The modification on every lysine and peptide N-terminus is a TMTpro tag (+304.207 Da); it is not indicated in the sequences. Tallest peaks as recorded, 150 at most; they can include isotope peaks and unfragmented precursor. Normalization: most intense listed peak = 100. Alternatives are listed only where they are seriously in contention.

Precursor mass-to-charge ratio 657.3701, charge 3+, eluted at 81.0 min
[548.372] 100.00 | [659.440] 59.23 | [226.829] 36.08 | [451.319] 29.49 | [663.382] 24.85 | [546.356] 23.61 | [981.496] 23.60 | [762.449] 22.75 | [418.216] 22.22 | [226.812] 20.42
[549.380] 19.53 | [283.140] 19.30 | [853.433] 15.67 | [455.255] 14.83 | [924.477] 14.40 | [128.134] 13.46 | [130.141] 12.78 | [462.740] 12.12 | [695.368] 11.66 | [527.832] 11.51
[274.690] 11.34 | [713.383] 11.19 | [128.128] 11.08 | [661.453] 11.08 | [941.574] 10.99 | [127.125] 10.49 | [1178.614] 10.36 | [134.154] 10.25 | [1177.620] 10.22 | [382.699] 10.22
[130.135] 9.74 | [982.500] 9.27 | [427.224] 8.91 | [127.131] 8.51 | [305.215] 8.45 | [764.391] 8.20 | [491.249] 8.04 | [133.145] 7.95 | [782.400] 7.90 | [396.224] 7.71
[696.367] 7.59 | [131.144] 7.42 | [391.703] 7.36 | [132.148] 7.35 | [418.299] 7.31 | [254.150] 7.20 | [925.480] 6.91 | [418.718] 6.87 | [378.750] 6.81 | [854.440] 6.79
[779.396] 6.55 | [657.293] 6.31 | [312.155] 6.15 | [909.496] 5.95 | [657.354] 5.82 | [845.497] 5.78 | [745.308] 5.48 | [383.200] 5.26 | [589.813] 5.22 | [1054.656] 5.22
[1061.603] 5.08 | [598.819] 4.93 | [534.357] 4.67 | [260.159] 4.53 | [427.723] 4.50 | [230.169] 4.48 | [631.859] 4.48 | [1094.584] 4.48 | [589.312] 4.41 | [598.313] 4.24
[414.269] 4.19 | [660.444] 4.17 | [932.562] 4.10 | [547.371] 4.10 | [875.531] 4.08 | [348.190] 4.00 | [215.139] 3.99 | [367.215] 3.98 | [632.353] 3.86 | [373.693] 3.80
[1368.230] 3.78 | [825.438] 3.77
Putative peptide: IMNVLGEPVDM(+15.99)K
ID confidence: 0.99
PTMs: oxidation on M11
Molecular formula: C74[13C]14H150N16[15N]4O25S2
Calculated mass: 1969.0874 Da
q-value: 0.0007
Measured neutral mass: 1969.088 Da
Stretches of unproven order: M2-N3, P8-V9, D10-M11
Assigned peaks: 451.319 [y1+] | 713.383 [y3+] | 909.496 [y5+] | 455.255 [y5++] | 418.299 [b1+] | 663.382 [b3+] | 762.449 [b4+] | 875.531 [b5+] | 932.562 [b6+] | 1061.603 [b7+] | 534.357 [y2-CH4SO+] | 695.368 [y3-H2O+] | 348.190 [y3-H2O++] | 305.215 [whole tag] | 127.125 [reporter ion] | 127.131 [reporter ion] | 128.128 [reporter ion] | 128.134 [reporter ion] | 130.135 [reporter ion] | 130.141 [reporter ion] | 131.144 [reporter ion] | 132.148 [reporter ion] | 133.145 [reporter ion] | 134.154 [reporter ion] | 696.367 [y3-H2O+ isotope]
Likely interfering peptide: NFESAAGLTIIPK (3+, m/z 657.06): 548.372 [y2+] | 661.453 [y3+] | 782.400 [b4+] | 853.433 [b5+] | 924.477 [b6+] | 981.496 [b7+] | 1094.584 [b8+]

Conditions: Enzymatic digestion was performed using trypsin. Run on Orbitrap Fusion Lumos.